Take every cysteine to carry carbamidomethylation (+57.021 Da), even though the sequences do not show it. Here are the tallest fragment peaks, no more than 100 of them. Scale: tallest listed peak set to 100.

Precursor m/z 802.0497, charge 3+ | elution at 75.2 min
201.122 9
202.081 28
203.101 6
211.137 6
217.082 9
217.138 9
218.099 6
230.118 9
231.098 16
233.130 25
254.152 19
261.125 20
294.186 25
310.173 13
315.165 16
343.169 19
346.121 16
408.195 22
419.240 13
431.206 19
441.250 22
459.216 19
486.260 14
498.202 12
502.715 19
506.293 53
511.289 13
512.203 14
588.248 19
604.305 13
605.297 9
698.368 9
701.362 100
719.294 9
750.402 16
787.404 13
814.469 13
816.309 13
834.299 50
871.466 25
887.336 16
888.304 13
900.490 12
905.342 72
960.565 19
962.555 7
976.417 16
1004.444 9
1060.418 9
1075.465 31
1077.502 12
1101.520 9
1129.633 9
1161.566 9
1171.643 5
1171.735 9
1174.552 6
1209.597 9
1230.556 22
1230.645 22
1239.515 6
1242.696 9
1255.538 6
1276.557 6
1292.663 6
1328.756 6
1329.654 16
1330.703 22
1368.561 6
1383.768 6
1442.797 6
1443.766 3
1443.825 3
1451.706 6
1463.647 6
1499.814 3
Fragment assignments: 294.186: y2, 346.121: b3, 408.195: internal PYF, 441.250: y3, 588.248: b5, 604.305: y4, 701.362: y5, 719.294: b6, 750.402: y13^2, 816.309: b7-H2O, 834.299: b7, 871.466: y7, 887.336: b8-H2O, 905.342: b8, 1075.465: b10, 1329.654: y11
Candidate: CQGIEMDAVAVTEEGIPYFFK
Estimated confidence: fairly high
Modifications: only the fixed ones; Monoisotopic mass: 2403.1127 Da; Error: +6.1 ppm; Bonds covered: 11 of 20; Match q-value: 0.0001; Measured neutral mass: 2403.127 Da; Order not shown by the fragments: C1-G3, I4-E5, V9-A10, V11-E14, G15-I16, F20-K21

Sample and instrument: The biological source of the sample is Oncorhynchus mykiss. Sample conditions: material: posterior intestinal mucosa; treatment: mock exposure (sterile tryptic soya broth); time: 3 days post exposure; extract: FASP tryptic digest. Proteolysis: trypsin. Spectra from TripleTOF 5600.